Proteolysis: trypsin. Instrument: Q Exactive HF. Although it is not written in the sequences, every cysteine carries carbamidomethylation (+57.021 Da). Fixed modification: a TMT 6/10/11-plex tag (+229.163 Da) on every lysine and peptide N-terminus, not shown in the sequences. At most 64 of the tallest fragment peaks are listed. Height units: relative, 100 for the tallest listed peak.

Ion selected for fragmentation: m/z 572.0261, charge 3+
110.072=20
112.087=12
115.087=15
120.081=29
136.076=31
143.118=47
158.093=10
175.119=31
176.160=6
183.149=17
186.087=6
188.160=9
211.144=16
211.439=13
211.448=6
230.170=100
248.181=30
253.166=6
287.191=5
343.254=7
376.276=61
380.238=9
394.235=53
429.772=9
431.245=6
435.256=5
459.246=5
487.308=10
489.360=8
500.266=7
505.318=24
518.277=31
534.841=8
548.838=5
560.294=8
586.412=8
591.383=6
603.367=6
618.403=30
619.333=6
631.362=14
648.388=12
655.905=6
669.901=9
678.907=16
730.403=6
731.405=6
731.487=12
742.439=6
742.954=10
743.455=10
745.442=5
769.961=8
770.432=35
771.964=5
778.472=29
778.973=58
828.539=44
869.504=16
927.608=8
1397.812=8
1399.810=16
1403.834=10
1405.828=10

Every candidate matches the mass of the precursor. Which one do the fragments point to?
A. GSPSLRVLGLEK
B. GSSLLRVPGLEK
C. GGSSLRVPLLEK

GGSSLRVPLLEK, option C. Looking at matched b and y ions, we get 7 for A, 7 for B and 14 for C.

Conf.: 0.99
Marked peaks:
* 112.087 = imm(R-NH3)
* 230.170 = cleaved tag
* 253.166 = y2++
* 287.191 = b1
* 376.276 = y1
* 394.235 = b6++
* 431.245 = b3
* 435.256 = b7-NH3++
* 487.308 = y2-H2O
* 500.266 = b4-H2O
* 505.318 = y2
* 518.277 = b4
* 548.838 = b9++
* 603.367 = a5
* 618.403 = y3
* 631.362 = b5
* 669.901 = b11++
* 731.487 = y4
* 770.432 = b6-NH3
* 828.539 = y5
* 869.504 = b7-NH3
* 927.608 = y6